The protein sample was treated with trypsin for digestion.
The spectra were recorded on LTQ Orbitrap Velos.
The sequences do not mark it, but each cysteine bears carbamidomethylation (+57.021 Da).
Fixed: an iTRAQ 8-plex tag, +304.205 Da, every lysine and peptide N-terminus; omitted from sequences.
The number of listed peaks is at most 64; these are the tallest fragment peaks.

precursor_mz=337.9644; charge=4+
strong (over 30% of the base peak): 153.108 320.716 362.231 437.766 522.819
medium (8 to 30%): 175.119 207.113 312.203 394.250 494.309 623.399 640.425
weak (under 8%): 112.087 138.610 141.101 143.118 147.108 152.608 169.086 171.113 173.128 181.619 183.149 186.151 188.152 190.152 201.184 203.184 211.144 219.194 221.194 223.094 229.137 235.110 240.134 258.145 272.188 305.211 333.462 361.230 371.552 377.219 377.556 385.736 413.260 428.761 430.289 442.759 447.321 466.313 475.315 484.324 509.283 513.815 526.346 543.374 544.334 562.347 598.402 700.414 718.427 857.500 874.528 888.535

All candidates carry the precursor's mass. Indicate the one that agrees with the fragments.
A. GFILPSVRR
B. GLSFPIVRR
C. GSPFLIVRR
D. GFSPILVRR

It is B, GLSFPIVRR.

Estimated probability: 0.99
Assigned peaks: 437.766 -> y(7)++ | 320.716 -> y(5)++ | 362.231 -> b(1) | 394.250 -> y(6)++ | 640.425 -> y(5) | 175.119 -> y(1) | 623.399 -> y(5)-NH3 | 312.203 -> y(5)-NH3++ | 494.309 -> y(8)++ | 475.315 -> b(2) | 447.321 -> a(2) | 466.313 -> int. PIVR | 183.149 -> int. PI-CO | 526.346 -> y(4)-NH3 | 430.289 -> y(3) | 428.761 -> y(7)-H2O++ | 413.260 -> y(3)-NH3 | 562.347 -> b(3) | 543.374 -> y(4) | 544.334 -> b(3)-H2O | 305.211 -> cleaved tag | 112.087 -> imm R-NH3 | 857.500 -> y(7)-NH3 | 211.144 -> int. PI | 385.736 -> y(6)-NH3++ | 874.528 -> y(7) | 272.188 -> y(4)++ | 333.462 -> parent-H2O++++